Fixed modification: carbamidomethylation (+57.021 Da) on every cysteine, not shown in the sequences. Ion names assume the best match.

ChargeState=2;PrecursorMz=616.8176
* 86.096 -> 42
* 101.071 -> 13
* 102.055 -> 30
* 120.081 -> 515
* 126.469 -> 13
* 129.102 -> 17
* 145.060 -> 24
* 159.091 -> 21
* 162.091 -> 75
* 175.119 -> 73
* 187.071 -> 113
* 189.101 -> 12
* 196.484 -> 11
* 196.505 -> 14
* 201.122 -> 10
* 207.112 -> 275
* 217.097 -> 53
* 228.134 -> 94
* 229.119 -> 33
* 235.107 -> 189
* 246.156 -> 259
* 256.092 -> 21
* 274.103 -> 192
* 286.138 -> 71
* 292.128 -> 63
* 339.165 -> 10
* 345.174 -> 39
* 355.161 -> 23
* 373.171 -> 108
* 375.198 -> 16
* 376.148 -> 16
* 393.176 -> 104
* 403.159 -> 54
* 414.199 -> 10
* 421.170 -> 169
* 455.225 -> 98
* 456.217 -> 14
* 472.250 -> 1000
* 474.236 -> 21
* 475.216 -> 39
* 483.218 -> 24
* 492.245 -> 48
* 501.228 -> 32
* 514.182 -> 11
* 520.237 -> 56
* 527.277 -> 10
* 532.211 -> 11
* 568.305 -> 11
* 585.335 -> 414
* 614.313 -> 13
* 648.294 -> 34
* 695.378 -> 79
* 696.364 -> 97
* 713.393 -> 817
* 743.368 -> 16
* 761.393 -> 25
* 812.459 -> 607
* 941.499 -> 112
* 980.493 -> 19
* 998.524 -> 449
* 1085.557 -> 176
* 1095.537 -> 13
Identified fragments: imm(L/I) at 86.096, imm(Q) at 101.071, imm(E) at 102.055, imm(F) at 120.081, internal SG at 145.060, y1 at 175.119, internal GE at 187.071, internal EV-CO at 201.122, a2 at 207.112, b2-H2O at 217.097, internal VQ at 228.134, internal EV at 229.119, b2 at 235.107, y2 at 246.156, internal SGE-H2O at 256.092, internal SGE at 274.103, internal GEV at 286.138, b3 at 292.128, internal SGEV at 373.171, y3 at 375.198, a4 at 393.176, b4-H2O at 403.159, internal GEVQ at 414.199, b4 at 421.170, y4-NH3 at 455.225, y4 at 472.250, a5 at 492.245, b5 at 520.237, y5-NH3 at 568.305, y5 at 585.335, b6 at 648.294, y6-H2O at 695.378, y6-NH3 at 696.364, y6 at 713.393, b7-H2O at 743.368, y7 at 812.459, y8 at 941.499, y9 at 998.524, y10 at 1085.557
Candidate sequences:
1) FSGEVQIPEAR - very strong
Elemental formula: C54H85N15O18
Monoisotopic mass: 1231.6197 Da
Precursor mass error: +0.8 ppm
Explained intensity: 93%
Backbone bonds with an ion: 10 of 10
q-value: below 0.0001
Precursor neutral mass: 1231.621 Da
Residues whose order the peaks leave open: none

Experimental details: The sample analysed here came from Sordaria macrospora. Recorded for this sample: strain: R19027 (wild type); genotype: wild type; genome: PRJNA391581; material: mycelium; time: 7 days; medium: BMM liquid medium; method: trypsin digestion, pH 8. Cleaved with trypsin.